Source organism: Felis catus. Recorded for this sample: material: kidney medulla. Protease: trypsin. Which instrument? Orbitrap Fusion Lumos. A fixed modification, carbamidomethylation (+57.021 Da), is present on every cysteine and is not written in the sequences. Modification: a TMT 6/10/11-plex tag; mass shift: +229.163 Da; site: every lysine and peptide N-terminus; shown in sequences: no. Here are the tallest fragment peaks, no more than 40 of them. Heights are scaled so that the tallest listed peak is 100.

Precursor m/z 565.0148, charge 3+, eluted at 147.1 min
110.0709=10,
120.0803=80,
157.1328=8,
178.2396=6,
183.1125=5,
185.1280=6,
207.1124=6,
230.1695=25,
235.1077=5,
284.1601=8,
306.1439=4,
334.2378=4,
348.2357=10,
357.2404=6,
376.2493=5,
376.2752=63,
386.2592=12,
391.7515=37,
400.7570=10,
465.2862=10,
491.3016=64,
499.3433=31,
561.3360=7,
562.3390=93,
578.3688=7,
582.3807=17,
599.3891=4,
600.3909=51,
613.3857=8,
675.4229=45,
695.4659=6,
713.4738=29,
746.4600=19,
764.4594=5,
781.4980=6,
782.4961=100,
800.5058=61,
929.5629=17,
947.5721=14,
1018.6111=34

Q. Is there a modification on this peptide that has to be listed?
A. No.

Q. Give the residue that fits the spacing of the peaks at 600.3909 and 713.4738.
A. With a residue mass of 113.0841, leucine or isoleucine (L/I) matches the gap of 113.0829.

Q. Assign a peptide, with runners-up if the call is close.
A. GVLTLSFALADK
Reliability: secure, 99%

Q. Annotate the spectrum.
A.
Imm-F: 120.0803
internal-AL-CO: 157.1328
internal-AL: 185.1280
internal-SF-CO: 207.1124
cleaved tag: 230.1695
internal-SF: 235.1077
internal-SFA: 306.1439
y1: 376.2752
b2: 386.2592
y2: 491.3016
b3: 499.3433
y3: 562.3390
b4-H2O: 582.3807
b4: 600.3909
y4: 675.4229
b5-H2O: 695.4659
b5: 713.4738
y5: 746.4600
b6-H2O: 782.4961
b6: 800.5058
b7-H2O: 929.5629
b7: 947.5721
b8: 1018.6111